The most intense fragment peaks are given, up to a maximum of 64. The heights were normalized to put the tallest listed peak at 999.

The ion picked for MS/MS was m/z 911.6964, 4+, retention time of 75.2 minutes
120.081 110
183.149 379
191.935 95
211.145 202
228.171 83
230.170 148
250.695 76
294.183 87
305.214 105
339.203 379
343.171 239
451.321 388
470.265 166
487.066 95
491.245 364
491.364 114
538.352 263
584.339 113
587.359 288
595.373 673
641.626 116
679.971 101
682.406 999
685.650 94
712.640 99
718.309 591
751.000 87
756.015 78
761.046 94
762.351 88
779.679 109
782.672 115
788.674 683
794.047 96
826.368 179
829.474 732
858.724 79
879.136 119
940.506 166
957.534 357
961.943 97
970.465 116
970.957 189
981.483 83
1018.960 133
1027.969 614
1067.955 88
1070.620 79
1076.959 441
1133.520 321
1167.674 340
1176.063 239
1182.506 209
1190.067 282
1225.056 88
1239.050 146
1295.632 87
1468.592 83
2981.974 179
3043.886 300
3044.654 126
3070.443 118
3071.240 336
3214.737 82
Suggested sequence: (tmtpro)-GRS(ph)PAQPADREEEDDDPNLPIQFSGSK(tmtpro)
Match confidence: 0.99
Also possible: none
PTMs: a TMTpro tag on the N-terminus, phosphorylation on S3 and a TMTpro tag on K27; Bonds covered: 14 of 26; Taxon: Mus musculus
Ion assignments:
m/z 120.081: F immonium
m/z 183.149: internal LP-CO
m/z 211.145: internal LP
m/z 294.183: b3-H3PO4++
m/z 305.214: cleaved tag
m/z 339.203: internal PIQ
m/z 343.171: b3++
m/z 451.321: y1
m/z 470.265: y6-H2O++
m/z 491.245: b6++
m/z 538.352: y2
m/z 584.339: y8++
m/z 587.359: b3-H3PO4
m/z 595.373: y3
m/z 641.626: b14+++
m/z 679.971: b15+++
m/z 682.406: y4
m/z 718.309: b16+++
m/z 788.674: b18+++
m/z 826.368: b19+++
m/z 829.474: y5
m/z 858.724: b20+++
m/z 940.506: y6-NH3
m/z 957.534: y6
m/z 970.465: b15-H3PO4++
m/z 981.483: b6
m/z 1027.969: b16-H3PO4++
m/z 1067.955: b16-H2O++
m/z 1070.620: y7
m/z 1076.959: b16++
m/z 1133.520: b18-H3PO4++
m/z 1167.674: y8
m/z 1182.506: b18++
m/z 1190.067: b19-H3PO4++
m/z 1239.050: b19++

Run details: Species: Mus musculus. The sample: material: whole brain; time: postnatal day 21; extract: phosphopeptide immunoaffinity enrichment. enzyme=trypsin. Fragmentation: HCD; instrument: Orbitrap Fusion.